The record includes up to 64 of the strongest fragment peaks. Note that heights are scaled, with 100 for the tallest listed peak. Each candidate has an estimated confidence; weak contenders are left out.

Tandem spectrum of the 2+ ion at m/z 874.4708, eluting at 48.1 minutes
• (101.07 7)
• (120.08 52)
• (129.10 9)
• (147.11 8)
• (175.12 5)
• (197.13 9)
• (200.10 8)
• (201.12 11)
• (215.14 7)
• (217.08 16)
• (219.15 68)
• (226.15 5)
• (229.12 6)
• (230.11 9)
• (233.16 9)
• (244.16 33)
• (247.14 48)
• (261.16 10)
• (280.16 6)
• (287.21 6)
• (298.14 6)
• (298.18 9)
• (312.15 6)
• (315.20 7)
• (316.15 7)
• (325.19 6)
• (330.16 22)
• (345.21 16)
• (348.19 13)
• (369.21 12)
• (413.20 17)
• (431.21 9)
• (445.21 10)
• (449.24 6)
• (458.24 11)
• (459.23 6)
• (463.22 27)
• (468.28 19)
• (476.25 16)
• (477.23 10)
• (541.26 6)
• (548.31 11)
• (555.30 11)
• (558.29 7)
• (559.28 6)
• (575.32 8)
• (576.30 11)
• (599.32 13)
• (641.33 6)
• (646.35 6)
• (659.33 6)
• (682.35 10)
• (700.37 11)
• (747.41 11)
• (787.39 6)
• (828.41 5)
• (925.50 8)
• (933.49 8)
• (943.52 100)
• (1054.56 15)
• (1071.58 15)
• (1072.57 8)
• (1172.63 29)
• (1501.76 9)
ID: FVTDLTQPVTAVMTPK
Estimated probability: 0.99
Competing matches: -
Molecular formula: C79H130N18O24S; Precursor error: +2.5 ppm; Share of listed intensity explained: 82%; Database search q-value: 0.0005; Stretches of unproven order: F1-V2, P8-V9
Peak identities:
mz,ion
147.11,y1
244.16,y2
345.21,y3
476.25,y4
575.32,y5
646.35,y6
747.41,y7
943.52,y9
1071.58,y10
1172.63,y11
247.14,b2
348.19,b3
463.22,b4
576.30,b5
129.10,y1-H2O
226.15,y2-H2O
458.24,y4-H2O
459.23,y4-NH3
1054.56,y10-NH3
445.21,b4-H2O
558.29,b5-H2O
659.33,b6-H2O
787.39,b7-H2O
219.15,a2
548.31,a5
197.13,int(PV)
201.12,int(VT)
215.14,int(LT)
217.08,int(TD)
229.12,int(DL)
230.11,int(TQ)
280.16,int(PVT-H2O)
298.14,int(VTD-H2O)
298.18,int(PVT)
312.15,int(TDL-H2O)
316.15,int(VTD)
325.19,int(QPV)
330.16,int(TDL)
369.21,int(PVTA)
431.21,int(TDLT)
468.28,int(PVTAV)
599.32,int(PVTAVM)
101.07,Q immonium
120.08,F immonium

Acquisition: The protein sample was treated with trypsin for digestion. Measurements were performed with Q Exactive HF-X as the instrument.